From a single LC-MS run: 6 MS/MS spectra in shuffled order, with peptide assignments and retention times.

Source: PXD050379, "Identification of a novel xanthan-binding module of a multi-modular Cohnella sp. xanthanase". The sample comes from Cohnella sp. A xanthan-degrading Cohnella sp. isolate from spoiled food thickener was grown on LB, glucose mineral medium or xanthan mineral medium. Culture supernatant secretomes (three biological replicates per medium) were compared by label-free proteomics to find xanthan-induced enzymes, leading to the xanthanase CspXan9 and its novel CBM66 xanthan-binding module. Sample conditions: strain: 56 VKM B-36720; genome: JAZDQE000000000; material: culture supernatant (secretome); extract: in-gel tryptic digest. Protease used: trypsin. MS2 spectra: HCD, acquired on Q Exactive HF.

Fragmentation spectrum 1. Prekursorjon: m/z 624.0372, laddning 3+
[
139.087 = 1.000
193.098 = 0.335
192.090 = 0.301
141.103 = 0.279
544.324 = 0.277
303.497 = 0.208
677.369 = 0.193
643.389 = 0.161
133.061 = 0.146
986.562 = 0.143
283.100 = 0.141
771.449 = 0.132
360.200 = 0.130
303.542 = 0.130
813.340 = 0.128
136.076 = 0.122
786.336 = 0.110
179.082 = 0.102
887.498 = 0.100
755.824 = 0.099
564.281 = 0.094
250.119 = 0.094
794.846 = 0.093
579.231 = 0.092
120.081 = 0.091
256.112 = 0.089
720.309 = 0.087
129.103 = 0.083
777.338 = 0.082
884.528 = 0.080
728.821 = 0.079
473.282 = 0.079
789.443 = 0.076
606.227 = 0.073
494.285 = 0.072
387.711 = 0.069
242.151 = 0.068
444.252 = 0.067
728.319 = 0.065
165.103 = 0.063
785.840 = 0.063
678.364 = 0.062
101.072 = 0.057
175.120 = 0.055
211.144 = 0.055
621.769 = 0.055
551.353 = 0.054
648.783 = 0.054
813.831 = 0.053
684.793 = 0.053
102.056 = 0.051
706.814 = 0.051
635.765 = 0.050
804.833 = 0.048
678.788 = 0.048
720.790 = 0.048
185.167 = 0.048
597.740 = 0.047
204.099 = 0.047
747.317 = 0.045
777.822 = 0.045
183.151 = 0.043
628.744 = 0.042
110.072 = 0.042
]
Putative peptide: PESHLLPLVLQVALGQR [0.99]
Fragment annotation:
m/z 175.120: y1
m/z 360.200: y3
m/z 473.282: y4
m/z 544.324: y5
m/z 643.389: y6
m/z 771.449: y7
m/z 884.528: y8
m/z 564.281: b5
m/z 677.369: b6
m/z 387.711: b7^2
m/z 887.498: b8
m/z 444.252: b8^2
m/z 986.562: b9
m/z 242.151: internal ALG
m/z 551.353: internal PLVLQ
m/z 101.072: Q immonium
m/z 102.056: E immonium
m/z 110.072: H immonium
RT: 63.9 min

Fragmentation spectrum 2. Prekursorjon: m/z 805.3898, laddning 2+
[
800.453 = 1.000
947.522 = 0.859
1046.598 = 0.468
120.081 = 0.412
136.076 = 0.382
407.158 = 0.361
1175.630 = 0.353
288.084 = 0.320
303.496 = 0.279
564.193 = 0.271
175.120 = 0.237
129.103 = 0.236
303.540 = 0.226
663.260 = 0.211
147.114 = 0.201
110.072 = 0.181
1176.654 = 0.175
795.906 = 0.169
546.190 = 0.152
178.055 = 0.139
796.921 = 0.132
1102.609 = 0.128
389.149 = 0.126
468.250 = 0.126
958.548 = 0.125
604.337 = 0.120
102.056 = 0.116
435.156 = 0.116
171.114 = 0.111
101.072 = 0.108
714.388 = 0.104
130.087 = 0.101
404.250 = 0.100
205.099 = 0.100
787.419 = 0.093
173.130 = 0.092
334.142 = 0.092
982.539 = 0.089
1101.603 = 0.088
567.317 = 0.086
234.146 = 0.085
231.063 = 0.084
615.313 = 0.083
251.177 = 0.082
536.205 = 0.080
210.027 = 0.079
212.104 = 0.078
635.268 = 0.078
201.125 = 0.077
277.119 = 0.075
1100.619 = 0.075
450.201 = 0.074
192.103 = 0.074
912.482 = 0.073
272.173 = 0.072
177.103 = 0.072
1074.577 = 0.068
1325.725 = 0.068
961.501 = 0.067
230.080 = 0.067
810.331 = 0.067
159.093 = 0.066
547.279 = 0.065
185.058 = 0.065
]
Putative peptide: N(+0.98)DGFEVFPVAEAVSK [0.98]
Fragment annotation:
m/z 147.114: y1
m/z 234.146: y2
m/z 404.250: y4
m/z 604.337: y6
m/z 800.453: y8
m/z 947.522: y9
m/z 1046.598: y10
m/z 1175.630: y11
m/z 231.063: b2
m/z 288.084: b3
m/z 435.156: b4
m/z 564.193: b5
m/z 663.260: b6
m/z 810.331: b7
m/z 129.103: y1-H2O
m/z 130.087: y1-NH3
m/z 546.190: b5-H2O
m/z 407.158: a4
m/z 635.268: a6
m/z 171.114: internal VA
m/z 177.103: internal GF-CO
m/z 205.099: internal GF
m/z 277.119: internal FE
m/z 334.142: internal GFE
m/z 468.250: internal PVAEA
m/z 567.317: internal PVAEAV
m/z 102.056: E immonium
m/z 120.081: F immonium
RT: 59.7 min

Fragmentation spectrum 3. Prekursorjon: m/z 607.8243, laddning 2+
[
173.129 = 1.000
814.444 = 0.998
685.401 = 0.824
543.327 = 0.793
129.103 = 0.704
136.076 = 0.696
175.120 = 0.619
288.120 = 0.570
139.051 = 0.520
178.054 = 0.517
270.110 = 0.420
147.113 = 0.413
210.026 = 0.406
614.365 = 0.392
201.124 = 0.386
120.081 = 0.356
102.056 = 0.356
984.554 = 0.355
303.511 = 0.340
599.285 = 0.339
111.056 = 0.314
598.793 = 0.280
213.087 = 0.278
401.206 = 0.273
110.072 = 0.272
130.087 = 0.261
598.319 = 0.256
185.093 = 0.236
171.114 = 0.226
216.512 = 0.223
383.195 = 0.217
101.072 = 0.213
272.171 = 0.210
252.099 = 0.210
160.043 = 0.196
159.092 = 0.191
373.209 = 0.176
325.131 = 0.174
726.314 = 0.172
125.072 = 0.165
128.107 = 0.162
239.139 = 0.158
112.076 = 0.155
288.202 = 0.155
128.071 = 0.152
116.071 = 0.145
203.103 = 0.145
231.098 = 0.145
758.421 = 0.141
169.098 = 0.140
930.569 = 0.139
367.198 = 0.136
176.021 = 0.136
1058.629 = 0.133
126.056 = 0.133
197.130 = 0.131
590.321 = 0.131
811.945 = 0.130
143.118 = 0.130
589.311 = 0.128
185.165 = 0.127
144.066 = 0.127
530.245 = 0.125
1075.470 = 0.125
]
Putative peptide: (+42.01)-TSGIEAAPGTIR [0.85]
Fragment annotation:
m/z 175.120: y1
m/z 288.202: y2
m/z 543.327: y5
m/z 614.365: y6
m/z 685.401: y7
m/z 814.444: y8
m/z 984.554: y10
m/z 144.066: b1
m/z 231.098: b2
m/z 288.120: b3
m/z 401.206: b4
m/z 530.245: b5
m/z 213.087: b2-H2O
m/z 270.110: b3-H2O
m/z 383.195: b4-H2O
m/z 116.071: a1
m/z 203.103: a2
m/z 373.209: a4
m/z 102.056: E immonium
RT: 42.0 min

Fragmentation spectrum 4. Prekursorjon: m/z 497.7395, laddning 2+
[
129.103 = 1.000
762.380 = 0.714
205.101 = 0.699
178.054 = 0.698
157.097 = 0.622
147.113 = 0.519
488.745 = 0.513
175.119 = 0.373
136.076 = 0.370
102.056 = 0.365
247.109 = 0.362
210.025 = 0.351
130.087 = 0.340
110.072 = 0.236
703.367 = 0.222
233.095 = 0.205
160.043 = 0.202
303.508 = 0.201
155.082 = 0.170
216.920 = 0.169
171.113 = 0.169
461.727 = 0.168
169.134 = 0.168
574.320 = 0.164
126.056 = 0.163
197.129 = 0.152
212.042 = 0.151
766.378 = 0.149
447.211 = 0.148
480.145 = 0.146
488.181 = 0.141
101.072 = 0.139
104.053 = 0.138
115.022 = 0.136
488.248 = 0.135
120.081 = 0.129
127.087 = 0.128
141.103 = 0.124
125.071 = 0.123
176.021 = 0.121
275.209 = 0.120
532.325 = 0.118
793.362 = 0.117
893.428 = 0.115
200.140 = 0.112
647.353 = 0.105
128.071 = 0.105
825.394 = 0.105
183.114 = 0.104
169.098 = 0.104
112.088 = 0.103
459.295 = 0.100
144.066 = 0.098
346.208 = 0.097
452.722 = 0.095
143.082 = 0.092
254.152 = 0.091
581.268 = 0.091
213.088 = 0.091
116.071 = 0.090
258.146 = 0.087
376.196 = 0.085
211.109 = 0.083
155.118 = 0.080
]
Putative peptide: TMDDWAKK [0.99]
Fragment annotation:
m/z 147.113: y1
m/z 275.209: y2
m/z 532.325: y4
m/z 647.353: y5
m/z 762.380: y6
m/z 893.428: y7
m/z 447.211: y7^2
m/z 233.095: b2
m/z 129.103: y1-H2O
m/z 130.087: y1-NH3
m/z 205.101: a2
m/z 488.181: internal DDWA
m/z 104.053: M immonium
RT: 30.5 min

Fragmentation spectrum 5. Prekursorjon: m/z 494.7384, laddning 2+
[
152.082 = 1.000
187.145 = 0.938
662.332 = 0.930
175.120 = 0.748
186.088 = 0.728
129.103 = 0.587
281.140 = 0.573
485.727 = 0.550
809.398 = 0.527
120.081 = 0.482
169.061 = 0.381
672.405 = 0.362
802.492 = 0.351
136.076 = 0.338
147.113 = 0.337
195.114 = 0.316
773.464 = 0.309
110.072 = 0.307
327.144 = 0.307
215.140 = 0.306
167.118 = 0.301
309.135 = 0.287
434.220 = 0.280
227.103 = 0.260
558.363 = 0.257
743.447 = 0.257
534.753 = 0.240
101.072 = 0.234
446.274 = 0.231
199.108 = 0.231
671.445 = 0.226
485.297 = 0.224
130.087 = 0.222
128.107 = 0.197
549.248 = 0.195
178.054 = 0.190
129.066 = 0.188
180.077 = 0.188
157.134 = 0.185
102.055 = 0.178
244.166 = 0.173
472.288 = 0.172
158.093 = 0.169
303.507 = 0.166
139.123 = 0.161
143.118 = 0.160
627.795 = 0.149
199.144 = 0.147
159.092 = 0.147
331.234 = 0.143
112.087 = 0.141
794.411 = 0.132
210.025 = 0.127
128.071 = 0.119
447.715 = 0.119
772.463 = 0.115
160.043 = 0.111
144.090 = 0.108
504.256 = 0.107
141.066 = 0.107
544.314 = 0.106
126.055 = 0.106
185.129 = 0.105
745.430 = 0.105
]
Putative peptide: (+42.01)-HFLDC(+57.02)VR [0.85]
Fragment annotation:
m/z 175.120: y1
m/z 434.220: y3
m/z 549.248: y4
m/z 662.332: y5
m/z 809.398: y6
m/z 180.077: b1
m/z 327.144: b2
m/z 158.093: y1-NH3
m/z 309.135: b2-H2O
m/z 152.082: a1
m/z 110.072: H immonium
m/z 112.087: R-NH3 immonium
m/z 120.081: F immonium
RT: 43.2 min

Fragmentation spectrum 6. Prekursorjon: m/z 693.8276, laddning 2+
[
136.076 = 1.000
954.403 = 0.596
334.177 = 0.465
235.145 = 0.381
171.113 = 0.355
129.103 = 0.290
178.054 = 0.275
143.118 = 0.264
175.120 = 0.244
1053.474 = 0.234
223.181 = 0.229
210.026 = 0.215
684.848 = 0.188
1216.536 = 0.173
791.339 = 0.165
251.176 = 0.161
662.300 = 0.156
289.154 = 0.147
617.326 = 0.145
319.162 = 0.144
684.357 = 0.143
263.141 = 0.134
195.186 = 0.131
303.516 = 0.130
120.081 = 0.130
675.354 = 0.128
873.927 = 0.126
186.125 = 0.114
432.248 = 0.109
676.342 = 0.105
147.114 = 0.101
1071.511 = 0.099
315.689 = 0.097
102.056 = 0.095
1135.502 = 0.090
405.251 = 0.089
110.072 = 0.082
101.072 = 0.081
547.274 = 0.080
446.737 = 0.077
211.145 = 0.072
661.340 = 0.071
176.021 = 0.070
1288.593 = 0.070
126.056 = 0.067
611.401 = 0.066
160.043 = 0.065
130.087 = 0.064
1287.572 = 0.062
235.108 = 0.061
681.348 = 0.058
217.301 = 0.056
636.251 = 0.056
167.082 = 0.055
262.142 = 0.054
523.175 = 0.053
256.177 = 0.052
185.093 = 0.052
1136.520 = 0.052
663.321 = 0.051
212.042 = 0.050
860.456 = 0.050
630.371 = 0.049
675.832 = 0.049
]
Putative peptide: VAYVYEDDLGKD [0.99]
Fragment annotation:
m/z 262.142: y2
m/z 319.162: y3
m/z 432.248: y4
m/z 547.274: y5
m/z 662.300: y6
m/z 791.339: y7
m/z 954.403: y8
m/z 1053.474: y9
m/z 1216.536: y10
m/z 1287.572: y11
m/z 171.113: b2
m/z 334.177: b3
m/z 143.118: a2
m/z 186.125: internal GK
m/z 235.108: internal AY
m/z 235.145: internal YV-CO
m/z 263.141: internal YV
m/z 102.056: E immonium
m/z 136.076: Y immonium
RT: 43.1 min